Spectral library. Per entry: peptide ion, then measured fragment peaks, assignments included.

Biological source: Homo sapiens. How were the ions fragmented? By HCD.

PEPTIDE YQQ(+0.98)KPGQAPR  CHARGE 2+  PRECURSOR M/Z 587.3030
129.102 26
136.076 32 Imm-Y
175.119 11 y(1)
181.097 17
189.087 3
199.072 3
217.082 3
240.134 19
255.145 9 y(2)-NH3
258.109 4 QQ(+0.98) internal
258.145 5 Q(+0.98)K internal
272.172 6 y(2)
275.103 6 b(2)-NH3
283.140 3 PGQ internal
292.129 23 b(2)
313.175 4 y(6)++
343.209 4 y(3)
354.177 3 PGQA internal
368.194 2
377.222 5 y(7)++
404.145 3 b(3)-NH3
421.172 7 b(3)
496.767 7
497.260 8 y(9)-NH3++
505.772 4 y(9)++
523.262 21
528.289 6 y(5)
569.304 4
569.786 4
578.256 3
578.290 3
608.316 3 y(6)-NH3
625.341 100 y(6)
741.437 6
753.436 17 y(7)
828.469 8
856.397 4
864.472 2
882.479 32 y(8)
957.514 2
ID confidence: 99%